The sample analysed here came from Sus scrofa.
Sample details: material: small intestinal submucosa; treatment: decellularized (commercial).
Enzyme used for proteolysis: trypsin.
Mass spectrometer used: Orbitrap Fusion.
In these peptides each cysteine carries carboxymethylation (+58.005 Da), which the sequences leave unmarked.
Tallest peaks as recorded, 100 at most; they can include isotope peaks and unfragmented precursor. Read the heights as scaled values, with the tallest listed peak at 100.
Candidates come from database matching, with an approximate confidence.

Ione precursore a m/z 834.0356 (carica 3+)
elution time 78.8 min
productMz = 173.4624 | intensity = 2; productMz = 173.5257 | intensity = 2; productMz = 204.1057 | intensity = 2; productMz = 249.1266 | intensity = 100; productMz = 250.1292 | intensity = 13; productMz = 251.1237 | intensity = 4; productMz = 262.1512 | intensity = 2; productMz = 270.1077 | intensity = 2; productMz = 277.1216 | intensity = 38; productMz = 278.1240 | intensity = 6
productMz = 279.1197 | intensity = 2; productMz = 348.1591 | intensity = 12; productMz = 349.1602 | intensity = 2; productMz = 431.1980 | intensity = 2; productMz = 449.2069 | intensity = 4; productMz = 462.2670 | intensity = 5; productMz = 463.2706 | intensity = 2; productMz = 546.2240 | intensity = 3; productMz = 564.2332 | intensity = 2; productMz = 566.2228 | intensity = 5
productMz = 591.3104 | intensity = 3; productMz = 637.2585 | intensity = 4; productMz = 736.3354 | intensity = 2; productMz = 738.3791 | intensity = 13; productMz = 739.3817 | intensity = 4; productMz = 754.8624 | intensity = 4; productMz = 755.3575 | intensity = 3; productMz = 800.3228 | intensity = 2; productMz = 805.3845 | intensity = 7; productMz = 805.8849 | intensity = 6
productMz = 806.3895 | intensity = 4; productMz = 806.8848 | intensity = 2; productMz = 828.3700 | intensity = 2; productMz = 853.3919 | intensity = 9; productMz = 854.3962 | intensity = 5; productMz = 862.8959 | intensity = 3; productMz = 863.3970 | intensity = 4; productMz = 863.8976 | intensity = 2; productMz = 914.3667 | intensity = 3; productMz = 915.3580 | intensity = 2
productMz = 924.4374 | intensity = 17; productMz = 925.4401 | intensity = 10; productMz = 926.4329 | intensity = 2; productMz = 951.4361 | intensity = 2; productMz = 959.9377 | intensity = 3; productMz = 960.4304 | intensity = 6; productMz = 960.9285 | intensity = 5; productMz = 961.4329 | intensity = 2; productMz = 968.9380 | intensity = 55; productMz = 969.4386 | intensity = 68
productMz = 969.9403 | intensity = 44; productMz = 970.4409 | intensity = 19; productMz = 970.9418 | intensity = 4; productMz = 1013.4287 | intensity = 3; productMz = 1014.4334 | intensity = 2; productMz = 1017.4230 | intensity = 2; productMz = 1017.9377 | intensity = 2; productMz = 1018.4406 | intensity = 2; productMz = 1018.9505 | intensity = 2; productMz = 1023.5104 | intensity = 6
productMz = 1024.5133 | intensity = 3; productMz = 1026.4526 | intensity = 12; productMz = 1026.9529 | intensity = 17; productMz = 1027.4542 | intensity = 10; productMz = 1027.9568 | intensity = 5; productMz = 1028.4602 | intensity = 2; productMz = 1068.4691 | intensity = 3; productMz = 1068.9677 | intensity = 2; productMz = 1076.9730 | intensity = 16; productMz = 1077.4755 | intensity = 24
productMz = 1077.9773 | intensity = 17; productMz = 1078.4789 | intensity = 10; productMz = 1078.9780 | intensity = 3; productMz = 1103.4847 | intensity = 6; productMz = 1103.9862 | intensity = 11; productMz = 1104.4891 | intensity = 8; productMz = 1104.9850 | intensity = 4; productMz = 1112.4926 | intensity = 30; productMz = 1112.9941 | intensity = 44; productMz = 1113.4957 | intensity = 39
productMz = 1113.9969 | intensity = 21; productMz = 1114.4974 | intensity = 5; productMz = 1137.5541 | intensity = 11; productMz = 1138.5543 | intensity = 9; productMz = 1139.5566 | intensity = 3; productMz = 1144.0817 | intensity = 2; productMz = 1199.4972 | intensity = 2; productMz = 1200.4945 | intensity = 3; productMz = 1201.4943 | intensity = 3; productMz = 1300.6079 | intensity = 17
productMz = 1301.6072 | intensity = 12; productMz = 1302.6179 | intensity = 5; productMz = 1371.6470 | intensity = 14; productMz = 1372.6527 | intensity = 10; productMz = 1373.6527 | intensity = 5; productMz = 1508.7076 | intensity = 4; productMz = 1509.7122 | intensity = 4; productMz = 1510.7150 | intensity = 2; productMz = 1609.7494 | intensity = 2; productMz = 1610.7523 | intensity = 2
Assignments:
m/z 262.15: y2
m/z 462.27: y4
m/z 591.31: y5
m/z 738.38: y6
m/z 924.44: y8
m/z 1023.51: y9
m/z 1137.55: y10
m/z 1300.61: y11
m/z 1371.65: y12
m/z 1508.71: y13
m/z 754.86: y13^2
m/z 1609.75: y14
m/z 805.38: y14^2
m/z 862.90: y15^2
m/z 968.94: y17^2
m/z 1026.45: y18^2
m/z 1076.97: y19^2
m/z 1112.49: y20^2
m/z 277.12: b2
m/z 348.16: b3
m/z 449.21: b4
m/z 564.23: b5
m/z 1200.49: b11
m/z 959.94: y17-H2O^2
m/z 960.43: y17-NH3^2
m/z 1017.94: y18-NH3^2
m/z 1068.47: y19-NH3^2
m/z 1103.48: y20-H2O^2
m/z 1103.99: y20-NH3^2
m/z 431.20: b4-H2O
m/z 546.22: b5-H2O
m/z 249.13: a2
m/z 566.22: internal PDDTH
m/z 637.26: internal PDDTHA
m/z 250.13: a2 13C
m/z 278.12: b2 13C
m/z 349.16: b3 13C
m/z 463.27: y4 13C
m/z 739.38: y6 13C
m/z 755.36: y13^2 13C
m/z 805.88: y14^2 13C
m/z 806.39: y14^2 13C2
m/z 806.88: y14^2 13C3
m/z 863.40: y15^2 13C
m/z 863.90: y15^2 13C2
m/z 925.44: y8 13C
m/z 960.93: y17-NH3^2 13C
m/z 961.43: y17-NH3^2 13C2
m/z 969.44: y17^2 13C
m/z 969.94: y17^2 13C2
m/z 970.44: y17^2 13C3
m/z 1018.44: y18-NH3^2 13C
m/z 1018.95: y18-NH3^2 13C2
m/z 1024.51: y9 13C
m/z 1026.95: y18^2 13C
m/z 1027.45: y18^2 13C2
m/z 1027.96: y18^2 13C3
m/z 1068.97: y19-NH3^2 13C
m/z 1077.48: y19^2 13C
m/z 1077.98: y19^2 13C2
m/z 1078.48: y19^2 13C3
m/z 1104.49: y20-NH3^2 13C
m/z 1104.99: y20-NH3^2 13C2
m/z 1112.99: y20^2 13C
m/z 1113.50: y20^2 13C2
m/z 1114.00: y20^2 13C3
m/z 1138.55: y10 13C
m/z 1139.56: y10 13C2
m/z 1201.49: b11 13C
m/z 1301.61: y11 13C
m/z 1302.62: y11 13C2
m/z 1372.65: y12 13C
m/z 1373.65: y12 13C2
m/z 1509.71: y13 13C
m/z 1510.72: y13 13C2
m/z 1610.75: y14 13C
Assignment: M(+31.99)IATDPDDTHAYNVADFESLSR
Certainty: highly likely, 85%
Not ruled out: -
Modifications: dioxidation on M1; Elemental formula: C105H158N28O41S; Intensity explained: 93%; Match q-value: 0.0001; Measured neutral mass: 2499.085 Da; Residues the ladder does not order: M1-I2, P6-D7, A15-D16, S19-L20, S21-R22